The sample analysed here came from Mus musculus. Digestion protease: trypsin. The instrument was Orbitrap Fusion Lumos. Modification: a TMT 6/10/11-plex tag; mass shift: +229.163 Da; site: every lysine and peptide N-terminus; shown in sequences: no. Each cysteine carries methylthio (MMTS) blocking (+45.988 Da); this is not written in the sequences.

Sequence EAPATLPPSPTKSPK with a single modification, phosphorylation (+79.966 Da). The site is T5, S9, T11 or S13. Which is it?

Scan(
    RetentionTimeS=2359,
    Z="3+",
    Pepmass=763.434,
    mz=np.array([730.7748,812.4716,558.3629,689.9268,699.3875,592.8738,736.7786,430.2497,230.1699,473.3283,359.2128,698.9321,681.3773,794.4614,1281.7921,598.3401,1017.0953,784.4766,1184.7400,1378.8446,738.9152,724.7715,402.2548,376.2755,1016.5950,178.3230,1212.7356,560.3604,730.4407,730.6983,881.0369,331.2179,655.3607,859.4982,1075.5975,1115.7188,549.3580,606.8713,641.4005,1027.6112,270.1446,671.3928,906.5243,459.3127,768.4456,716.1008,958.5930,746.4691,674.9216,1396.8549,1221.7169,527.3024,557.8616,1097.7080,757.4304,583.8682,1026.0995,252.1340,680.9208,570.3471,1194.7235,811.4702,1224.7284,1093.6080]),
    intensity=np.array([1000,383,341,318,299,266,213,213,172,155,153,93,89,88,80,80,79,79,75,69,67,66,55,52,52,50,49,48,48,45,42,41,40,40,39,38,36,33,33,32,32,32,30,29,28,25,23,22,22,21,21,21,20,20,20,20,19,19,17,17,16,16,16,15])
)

For y6^2 at 558.3629 and y6 at 1115.7188, S9 gives a match and placement on T11 gives none. There is a fit between b5 at 699.3875, y9^2 at 738.9152 and b6 at 812.4716 and S9, and none between b5 at 699.3875, y9^2 at 738.9152 and b6 at 812.4716 and T5. Agreement with y6^2 at 558.3629, y3 at 560.3604 and y6 at 1115.7188 is found for S9 but not for S13. S9 bears the modification, and the peptide is EAPATLPPS(+79.97)PTKSPK.

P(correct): 98%
Peaks accounted for: 230.1699 whole tag, 252.1340 PAT-H2O internal, 270.1446 PAT internal, 331.2179 a1, 359.2128 b1, 376.2755 y1, 402.2548 a2, 430.2497 b2, 459.3127 y4^2, 473.3283 y2, 527.3024 b3, 549.3580 y6-H2O^2, 558.3629 y6^2, 560.3604 y3, 570.3471 a4, 592.8738 y7-H3PO4^2, 598.3401 b4, 641.4005 y8-H3PO4^2, 671.3928 a5, 681.3773 b5-H2O, 689.9268 y9-H3PO4^2, 699.3875 b5, 730.7748 precursor-H3PO4^3, 738.9152 y9^2, 746.4691 y10-H3PO4^2, 757.4304 precursor-H2O^3, 784.4766 a6, 794.4614 b6-H2O, 812.4716 b6, 859.4982 b13-H3PO4^2, 881.0369 y13-H3PO4^2, 1075.5975 b9-H3PO4, 1097.7080 y6-H2O, 1115.7188 y6, 1184.7400 y7-H3PO4, 1281.7921 y8-H3PO4, 1378.8446 y9-H3PO4